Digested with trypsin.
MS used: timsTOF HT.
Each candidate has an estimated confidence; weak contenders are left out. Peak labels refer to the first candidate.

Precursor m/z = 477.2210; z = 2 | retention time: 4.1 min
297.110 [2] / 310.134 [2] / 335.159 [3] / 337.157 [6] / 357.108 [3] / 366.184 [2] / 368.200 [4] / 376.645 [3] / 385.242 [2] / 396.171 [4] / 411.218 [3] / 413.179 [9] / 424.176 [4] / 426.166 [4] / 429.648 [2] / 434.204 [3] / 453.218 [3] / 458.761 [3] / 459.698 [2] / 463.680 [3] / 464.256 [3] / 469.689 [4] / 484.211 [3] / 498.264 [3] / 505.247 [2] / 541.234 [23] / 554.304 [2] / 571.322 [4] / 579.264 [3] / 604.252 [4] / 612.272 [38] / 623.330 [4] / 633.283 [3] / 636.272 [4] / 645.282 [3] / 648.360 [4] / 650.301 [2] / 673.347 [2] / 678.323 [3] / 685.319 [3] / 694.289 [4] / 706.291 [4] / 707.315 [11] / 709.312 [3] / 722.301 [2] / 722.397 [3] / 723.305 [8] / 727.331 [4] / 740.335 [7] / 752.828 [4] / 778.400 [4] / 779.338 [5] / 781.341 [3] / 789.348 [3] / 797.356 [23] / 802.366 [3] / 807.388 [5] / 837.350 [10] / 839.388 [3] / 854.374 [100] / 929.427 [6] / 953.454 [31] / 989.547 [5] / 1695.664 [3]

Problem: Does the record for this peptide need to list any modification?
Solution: Negative.

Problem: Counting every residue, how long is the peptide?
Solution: It contains 11 residues.

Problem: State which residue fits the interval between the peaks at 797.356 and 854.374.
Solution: The gap is 57.018, which matches glycine (G), residue mass 57.021.

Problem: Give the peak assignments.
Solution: 413.179 y4, 484.211 y5, 541.234 y6, 612.272 y7, 740.335 y8, 797.356 y9, 854.374 y10, 678.323 b8, 723.305 y8-NH3, 779.338 y9-H2O, 837.350 y10-NH3, 453.218 b6-NH3

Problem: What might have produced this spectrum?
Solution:
  VGGQAGAHGAE: 0.99

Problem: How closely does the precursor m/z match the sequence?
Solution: A theoretical m/z of 477.2254 puts the error at -9.2 ppm.

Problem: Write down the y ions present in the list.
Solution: y4, y5, y6, y7, y8, y9 and y10.

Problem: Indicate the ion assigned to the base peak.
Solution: You are looking at y10 at m/z 854.374, which corresponds to the last 10 residues (GGQAGAHGAE), charge 1+.

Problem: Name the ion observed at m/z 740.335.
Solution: You are looking at y8 at m/z 740.335, which corresponds to the last 8 residues (QAGAHGAE), charge 1+.